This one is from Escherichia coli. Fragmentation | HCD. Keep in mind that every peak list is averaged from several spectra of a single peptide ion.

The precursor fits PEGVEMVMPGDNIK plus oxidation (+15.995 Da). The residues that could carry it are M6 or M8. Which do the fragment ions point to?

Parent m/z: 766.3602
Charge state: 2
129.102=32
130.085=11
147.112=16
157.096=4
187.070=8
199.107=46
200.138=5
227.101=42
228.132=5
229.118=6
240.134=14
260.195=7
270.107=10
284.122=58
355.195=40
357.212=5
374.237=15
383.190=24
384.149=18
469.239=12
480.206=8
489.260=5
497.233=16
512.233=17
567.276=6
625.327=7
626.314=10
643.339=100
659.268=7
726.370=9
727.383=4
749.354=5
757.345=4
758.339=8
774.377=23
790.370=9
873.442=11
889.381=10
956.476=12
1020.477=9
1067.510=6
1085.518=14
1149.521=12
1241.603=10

Judged by b7 at 758.339, y7 at 774.377 and y8 at 873.442, the fit is to M6 and not to M8. The modification is assigned to M6: PEGVEM[Oxidation]VMPGDNIK.

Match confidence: very strong, 99%
What each peak is:
y1-18: 129.102
y1-17: 130.085
y1: 147.112
int. GV: 157.096
int. EG: 187.070
a2: 199.107
int. NI-28: 200.138
b2: 227.101
int. NI: 228.132
int. VE: 229.118
y2: 260.195
int. PGD: 270.107
b3: 284.122
a4: 355.195
y3-17: 357.212
y3: 374.237
b4: 383.190
int. PGDN: 384.149
y4: 489.260
int. PGDNI: 497.233
b5: 512.233
y6-18: 625.327
y6-17: 626.314
y6: 643.339
b6: 659.268
precursor-18^2+: 757.345
b7: 758.339
y7: 774.377
y8: 873.442
b8: 889.381
y9-64: 956.476
y9: 1020.477
y10-64: 1085.518
y10: 1149.521
y12-64: 1241.603